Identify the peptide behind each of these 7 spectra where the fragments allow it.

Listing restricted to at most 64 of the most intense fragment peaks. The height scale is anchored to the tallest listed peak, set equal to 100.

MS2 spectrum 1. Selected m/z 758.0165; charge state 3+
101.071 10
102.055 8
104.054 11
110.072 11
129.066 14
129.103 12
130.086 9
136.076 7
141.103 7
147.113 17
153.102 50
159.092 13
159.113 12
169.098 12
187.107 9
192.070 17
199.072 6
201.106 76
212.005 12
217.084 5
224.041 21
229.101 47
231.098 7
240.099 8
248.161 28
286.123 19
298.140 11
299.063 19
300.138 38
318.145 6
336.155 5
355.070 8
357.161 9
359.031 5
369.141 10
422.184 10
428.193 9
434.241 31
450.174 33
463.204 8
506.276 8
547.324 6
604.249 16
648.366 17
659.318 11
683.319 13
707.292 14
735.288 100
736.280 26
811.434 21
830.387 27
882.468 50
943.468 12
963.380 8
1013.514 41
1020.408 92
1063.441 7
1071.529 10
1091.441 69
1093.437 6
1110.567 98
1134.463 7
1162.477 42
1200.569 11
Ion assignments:
101.071 → GA-CO internal
104.054 → immonium M
110.072 → immonium H
129.066 → GA internal
129.103 → y1-H2O
130.086 → y1-NH3
136.076 → immonium Y
141.103 → AP-CO internal
147.113 → y1
159.092 → immonium W
169.098 → AP internal
201.106 → MP-CO internal
229.101 → MP internal
248.161 → y2
286.123 → PGM internal
300.138 → APM internal
318.145 → AYT-H2O internal
336.155 → AYT internal
357.161 → PMGA internal
428.193 → PMGAA internal
434.241 → y3
450.174 → b5
463.204 → PMAY internal
547.324 → y4
604.249 → b7
648.366 → y5
707.292 → a8
735.288 → b8
811.434 → y6
882.468 → y7
963.380 → b10
1013.514 → y8
1020.408 → b11
1063.441 → a12
1091.441 → b12
1110.567 → y9
1162.477 → b13
Best hit: AN(-17.03)SGHPGMPMGAAPMAYTLWTK [leaning, 70%] or something unlisted [doubtful, 30%]
Neutral mass: 2271.028 Da

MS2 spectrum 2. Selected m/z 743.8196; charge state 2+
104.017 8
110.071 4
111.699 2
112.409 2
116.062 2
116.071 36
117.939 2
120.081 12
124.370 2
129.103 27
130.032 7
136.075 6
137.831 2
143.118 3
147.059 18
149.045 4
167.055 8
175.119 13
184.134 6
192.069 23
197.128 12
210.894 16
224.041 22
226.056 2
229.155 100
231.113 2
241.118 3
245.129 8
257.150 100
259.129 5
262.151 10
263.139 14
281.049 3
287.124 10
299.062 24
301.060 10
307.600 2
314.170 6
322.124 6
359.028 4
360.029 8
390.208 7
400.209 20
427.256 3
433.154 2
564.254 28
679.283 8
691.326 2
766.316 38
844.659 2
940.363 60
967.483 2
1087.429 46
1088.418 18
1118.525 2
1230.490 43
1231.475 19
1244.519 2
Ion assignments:
120.081 → immonium F
175.119 → y1
229.155 → a2
257.150 → b2
259.129 → E[+14.0157]E[+14.0157]-CO internal
262.151 → y2
287.124 → E[+14.0157]E[+14.0157] internal
322.124 → FC[+71.0371] internal
390.208 → y3
400.209 → b3
564.254 → y4
679.283 → y5
766.316 → y6
940.363 → y7
1087.429 → y8
1230.490 → y9
Best hit: IE[+14.0157]E[+14.0157]FC[+71.0371]SDC[+71.0371]QSR [tentative, 40%] or something unlisted [tentative, 60%]
Neutral mass: 1485.625 Da

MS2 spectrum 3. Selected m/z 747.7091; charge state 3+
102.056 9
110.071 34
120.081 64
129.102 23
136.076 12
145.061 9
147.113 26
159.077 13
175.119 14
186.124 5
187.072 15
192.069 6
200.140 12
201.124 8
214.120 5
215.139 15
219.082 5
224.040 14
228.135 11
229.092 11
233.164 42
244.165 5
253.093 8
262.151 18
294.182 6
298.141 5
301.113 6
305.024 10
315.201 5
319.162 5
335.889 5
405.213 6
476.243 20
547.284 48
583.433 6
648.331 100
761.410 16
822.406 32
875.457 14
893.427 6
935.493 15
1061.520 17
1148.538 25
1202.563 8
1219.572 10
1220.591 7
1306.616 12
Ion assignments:
102.056 → immonium E
110.071 → immonium H
145.061 → SG internal
159.077 → SA internal
175.119 → y1
187.072 → GE internal
200.140 → IN-CO internal
201.124 → LS internal
215.139 → a2
228.135 → IN internal
229.092 → NN internal
262.151 → y2
301.113 → GEN internal
405.213 → y3
476.243 → y4
547.284 → y5
648.331 → y6
761.410 → y7
822.406 → b7
875.457 → y8
935.493 → b8
1061.520 → y10
1148.538 → y11
1202.563 → y12-NH3
1219.572 → y12
1220.591 → b12-NH3
1306.616 → y13
Best hit: LEHTINNLSASGENLTAAE(+14.02)SR [fairly confident, 90%]
Modified residues: methylation on E19
Precursor mass error: +1.0 ppm
From protein: Flagellin (hag, P02968)
Location: 242-262
Protein's organism: Bacillus subtilis
Neutral mass: 2240.105 Da

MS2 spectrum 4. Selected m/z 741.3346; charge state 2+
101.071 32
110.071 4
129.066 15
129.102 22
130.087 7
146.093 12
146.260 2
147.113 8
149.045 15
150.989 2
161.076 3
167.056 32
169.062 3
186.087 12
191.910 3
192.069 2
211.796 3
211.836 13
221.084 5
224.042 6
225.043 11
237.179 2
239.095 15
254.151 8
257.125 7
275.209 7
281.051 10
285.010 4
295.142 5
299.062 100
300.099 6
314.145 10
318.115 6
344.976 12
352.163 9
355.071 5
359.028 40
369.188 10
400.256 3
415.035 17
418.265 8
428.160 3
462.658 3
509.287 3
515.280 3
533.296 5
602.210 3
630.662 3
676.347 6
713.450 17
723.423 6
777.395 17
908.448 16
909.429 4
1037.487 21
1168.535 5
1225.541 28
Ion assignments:
101.071 → a2
129.066 → b2
129.102 → y1-H2O
130.087 → y1-NH3
147.113 → y1
257.125 → b3
275.209 → y2
300.099 → GME-H2O internal
314.145 → b4
318.115 → GME internal
400.256 → y3-H2O
418.265 → y3
428.160 → b5-NH3
515.280 → y4-H2O
533.296 → y4
676.347 → y5
777.395 → y6
908.448 → y7
1037.487 → y8
1168.535 → y9
1225.541 → y10
Best hit: AGQGMEMTE(+14.02)DE(+14.02)KK [fairly confident, 90%]
Modified residues: methylation on E9 and methylation on E11
Precursor mass error: +0.6 ppm
From protein: FMN-dependent NADH:quinone oxidoreductase 1 (azoR1, O35022)
Location: 63-75
Protein's organism: Bacillus subtilis
Neutral mass: 1480.655 Da

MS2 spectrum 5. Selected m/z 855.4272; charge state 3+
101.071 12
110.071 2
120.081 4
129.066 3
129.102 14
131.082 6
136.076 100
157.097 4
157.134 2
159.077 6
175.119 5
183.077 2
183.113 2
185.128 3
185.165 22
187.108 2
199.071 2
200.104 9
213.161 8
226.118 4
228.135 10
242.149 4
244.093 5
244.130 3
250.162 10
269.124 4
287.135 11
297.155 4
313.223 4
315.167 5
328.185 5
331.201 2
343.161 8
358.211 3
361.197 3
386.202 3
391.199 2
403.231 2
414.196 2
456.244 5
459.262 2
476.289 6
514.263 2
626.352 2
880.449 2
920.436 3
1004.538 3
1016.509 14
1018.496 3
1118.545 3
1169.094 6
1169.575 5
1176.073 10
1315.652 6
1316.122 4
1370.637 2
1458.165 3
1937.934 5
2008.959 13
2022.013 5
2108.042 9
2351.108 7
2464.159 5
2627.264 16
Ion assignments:
101.071 → immonium Q
175.119 → y1
185.165 → a2
213.161 → b2
328.185 → b3
361.197 → y2
456.244 → b5
626.352 → b7
920.436 → y16 2+
1016.509 → y8
Best hit: VLDGAVAVLDAQSGVEPQTETVWR, carrying an aluminium ion in place of three protons (+23.958 Da) at an undetermined site [tentative, 40%] or something unlisted [tentative, 60%]
Neutral mass: 2563.260 Da

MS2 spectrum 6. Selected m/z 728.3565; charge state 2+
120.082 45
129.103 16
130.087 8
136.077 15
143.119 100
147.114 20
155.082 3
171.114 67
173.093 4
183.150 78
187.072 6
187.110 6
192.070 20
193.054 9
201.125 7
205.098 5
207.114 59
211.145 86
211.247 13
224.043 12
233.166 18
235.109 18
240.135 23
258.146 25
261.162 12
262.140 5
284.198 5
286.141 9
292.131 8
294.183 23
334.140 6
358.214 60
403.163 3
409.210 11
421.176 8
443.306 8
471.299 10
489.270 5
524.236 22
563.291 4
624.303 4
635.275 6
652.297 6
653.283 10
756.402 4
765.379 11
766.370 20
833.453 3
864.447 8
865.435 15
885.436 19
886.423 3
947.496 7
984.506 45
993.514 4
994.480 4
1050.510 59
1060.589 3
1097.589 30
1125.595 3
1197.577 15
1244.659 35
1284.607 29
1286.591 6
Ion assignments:
120.082 → immonium F
129.103 → y1-H2O
130.087 → y1-NH3
143.119 → a2
147.114 → y1
171.114 → b2
240.135 → b3-H2O
258.146 → b3
286.141 → GEV internal
292.131 → SFG internal
294.183 → y2
334.140 → FGE internal
409.210 → y3
421.176 → SFGE internal
524.236 → y4
635.275 → y5-NH3
652.297 → y5
765.379 → y6
864.447 → y7
1050.510 → y9
1197.577 → y10
1284.607 → y11
Best hit: AVSFGEVLQDDFK with an M+1 precursor [fairly confident, 90%]
Modified residues: none
From protein: Serine hydroxymethyltransferase (glyA, P39148)
Location: 267-279
Protein's organism: Bacillus subtilis
Neutral mass: 1454.698 Da (M+1 peak)

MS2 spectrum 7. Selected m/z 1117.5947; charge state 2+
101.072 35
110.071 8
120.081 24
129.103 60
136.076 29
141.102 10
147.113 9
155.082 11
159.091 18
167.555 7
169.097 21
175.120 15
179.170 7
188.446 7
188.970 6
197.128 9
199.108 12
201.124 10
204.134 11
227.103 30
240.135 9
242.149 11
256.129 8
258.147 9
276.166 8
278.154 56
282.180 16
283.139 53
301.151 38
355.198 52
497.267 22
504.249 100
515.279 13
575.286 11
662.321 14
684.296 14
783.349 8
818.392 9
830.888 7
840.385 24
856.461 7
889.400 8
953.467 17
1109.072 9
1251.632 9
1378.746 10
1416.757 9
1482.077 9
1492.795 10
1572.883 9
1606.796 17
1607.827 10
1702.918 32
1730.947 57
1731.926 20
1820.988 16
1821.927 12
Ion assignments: no assignments
Best hit: no peptide assigned
Neutral mass: 2233.175 Da

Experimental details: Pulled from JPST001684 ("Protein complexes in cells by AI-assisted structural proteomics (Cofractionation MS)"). Organism: Bacillus subtilis subsp. subtilis str. 168. The study maps protein–protein interactions in Bacillus subtilis by combining in-cell crosslinking MS, co-fractionation MS and AlphaFold-Multimer structure prediction. In this co-fractionation dataset, lysates of cells crosslinked in vivo with DSSO and of untreated cells (three replicates each) were separated by size exclusion chromatography and fractions analysed by label-free LC-MS/MS to compare co-elution profiles. Enzymatic digestion was performed using trypsin. Which instrument? Q Exactive.